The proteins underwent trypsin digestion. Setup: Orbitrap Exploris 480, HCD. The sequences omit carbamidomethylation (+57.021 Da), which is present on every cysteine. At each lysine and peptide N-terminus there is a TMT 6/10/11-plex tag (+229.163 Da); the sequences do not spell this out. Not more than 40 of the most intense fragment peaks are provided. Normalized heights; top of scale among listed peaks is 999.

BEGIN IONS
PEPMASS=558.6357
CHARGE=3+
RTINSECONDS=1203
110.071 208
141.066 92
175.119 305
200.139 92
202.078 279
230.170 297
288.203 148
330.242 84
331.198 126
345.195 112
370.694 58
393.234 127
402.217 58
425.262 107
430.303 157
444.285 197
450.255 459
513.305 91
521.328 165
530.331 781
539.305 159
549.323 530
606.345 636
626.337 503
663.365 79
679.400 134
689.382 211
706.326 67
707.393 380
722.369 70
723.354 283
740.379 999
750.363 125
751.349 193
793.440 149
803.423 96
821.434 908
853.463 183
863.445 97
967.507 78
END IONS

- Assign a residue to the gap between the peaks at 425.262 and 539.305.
  That is a gap of 114.043, so it matches asparagine (N) (residue mass 114.043).

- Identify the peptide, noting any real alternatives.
  YGVGTNINSNHLR
Confidence: 99%
Close rivals: none found

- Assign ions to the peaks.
  175.119: y1, 288.203: y2, 425.262: y3, 539.305: y4, 626.337: y5, 740.379: y6, 370.694: y6^2, 853.463: y7, 967.507: y8, 393.234: b1, 450.255: b2, 549.323: b3, 606.345: b4, 707.393: b5, 821.434: b6, 722.369: y6-H2O, 723.354: y6-NH3, 689.382: b5-H2O, 803.423: b6-H2O, 521.328: a3, 679.400: a5, 793.440: a6, 110.071: imm(H), 230.170: whole tag

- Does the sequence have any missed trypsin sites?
  None.